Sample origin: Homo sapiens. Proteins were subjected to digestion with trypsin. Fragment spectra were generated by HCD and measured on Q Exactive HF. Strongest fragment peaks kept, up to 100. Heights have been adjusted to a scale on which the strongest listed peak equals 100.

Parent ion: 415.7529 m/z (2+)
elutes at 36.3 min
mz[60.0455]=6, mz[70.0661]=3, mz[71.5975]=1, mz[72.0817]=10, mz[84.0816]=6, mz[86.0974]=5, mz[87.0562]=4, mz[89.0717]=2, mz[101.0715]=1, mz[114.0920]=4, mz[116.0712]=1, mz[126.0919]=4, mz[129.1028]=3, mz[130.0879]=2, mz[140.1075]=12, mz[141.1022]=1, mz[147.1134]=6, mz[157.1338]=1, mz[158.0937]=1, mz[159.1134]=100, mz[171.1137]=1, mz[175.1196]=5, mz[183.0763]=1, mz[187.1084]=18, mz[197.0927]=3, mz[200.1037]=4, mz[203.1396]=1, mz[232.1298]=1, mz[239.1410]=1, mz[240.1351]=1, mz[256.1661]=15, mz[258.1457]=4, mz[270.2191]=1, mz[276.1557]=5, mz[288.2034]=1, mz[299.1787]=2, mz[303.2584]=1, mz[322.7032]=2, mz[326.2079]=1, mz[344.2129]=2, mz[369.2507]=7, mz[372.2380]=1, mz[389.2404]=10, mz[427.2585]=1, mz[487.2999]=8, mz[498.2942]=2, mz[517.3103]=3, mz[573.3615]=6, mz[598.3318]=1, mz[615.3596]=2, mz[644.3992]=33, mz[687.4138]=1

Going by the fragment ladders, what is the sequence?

The precursor ion at m/z 415.7529 carries charge 2+, so its neutral mass is 829.491 Da.

y ladder from the C-terminus, baseline water + proton = 19.018:
y1 147.1134: +128.0956 = K
y2 276.1557: +129.0423 = E
y3 389.2404: +113.0847 = L/I
y? 573.3615: +184.1211 = possibly A + L/I
y? 644.3992: +71.0377 = A
Difference between MH+ and the last y ion: 186.10 = possibly S + V

Reading the b ions from the N-terminus, with a proton (1.007) as the start:
b2 187.1084: +186.1011 = possibly S + V
b3 258.1457: +71.0373 = A

Partial sequence: <186.1011>A<184.1211>LEK. L is written for L/I.

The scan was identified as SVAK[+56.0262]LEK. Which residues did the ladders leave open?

SV weighs 186.100, for the gap of 186.1011.
K[+56.0262] weighs 184.121, for the gap of 184.1211.
Its calculated mass is 829.491 Da, and the precursor gives 829.491.

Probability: 90%
Matched peaks:
60.05,a1
72.08,immonium V
84.08,immonium K-17
86.10,immonium L/I
129.10,y1-18
130.09,y1-17
147.11,y1
159.11,a2
171.11,int VA
187.11,b2
240.14,b3-18
256.17,int AK[+56.0262]
258.15,b3
276.16,y2
322.70,y5^2+
369.25,int AK[+56.0262]L
372.24,y6^2+
389.24,y3
427.26,int K[+56.0262]LE
498.29,int AK[+56.0262]LE
573.36,y4
644.40,y5